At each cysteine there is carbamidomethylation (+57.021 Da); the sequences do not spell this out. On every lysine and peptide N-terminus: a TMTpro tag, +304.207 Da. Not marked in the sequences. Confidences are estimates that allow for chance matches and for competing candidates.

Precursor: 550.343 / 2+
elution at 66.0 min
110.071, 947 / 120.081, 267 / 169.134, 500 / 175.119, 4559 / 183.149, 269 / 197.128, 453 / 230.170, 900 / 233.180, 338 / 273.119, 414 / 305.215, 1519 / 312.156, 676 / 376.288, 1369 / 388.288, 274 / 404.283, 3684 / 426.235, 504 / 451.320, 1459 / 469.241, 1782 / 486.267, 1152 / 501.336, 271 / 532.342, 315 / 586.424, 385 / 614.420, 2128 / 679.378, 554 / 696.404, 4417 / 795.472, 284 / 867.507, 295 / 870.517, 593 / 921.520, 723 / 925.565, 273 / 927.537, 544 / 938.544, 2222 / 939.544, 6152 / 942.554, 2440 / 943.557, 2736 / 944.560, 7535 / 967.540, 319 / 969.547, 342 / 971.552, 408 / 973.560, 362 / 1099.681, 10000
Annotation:
175.119: y1 +R
486.267: y4 +PVD
696.404: y6 +PI
404.283: b1 +V
501.336: b2 +P
614.420: b3 +I
925.565: b6 +PVD
273.119: y2-NH3
469.241: y4-NH3
679.378: y6-NH3
376.288: a1
586.424: a3
1099.681: parent
312.156: internal PVD
305.215: intact tag
Putative IDs:
#1 VPIPVDR: 95%
Molecular formula: C44[13C]7H87N11[15N]2O13; Calculated mass: 1098.6722 Da; Explained intensity: 52%; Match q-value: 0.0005; Protein match: Glycerol-3-phosphate dehydrogenase, mitochondrial (Gpd2, P35571); Location: 716-722; Organism: Rattus norvegicus; Stretches of unproven order: P4-D6

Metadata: The sample material stems from Rattus norvegicus. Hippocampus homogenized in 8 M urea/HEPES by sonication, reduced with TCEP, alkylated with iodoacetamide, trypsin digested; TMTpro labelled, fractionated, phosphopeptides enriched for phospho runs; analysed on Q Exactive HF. Sample conditions: material: hippocampus; time: young adult (8 weeks old at start); tmt mix: ethanol gavage and water gavage rats; fraction: 4. Digestion: trypsin. The measurements were made on Q Exactive HF.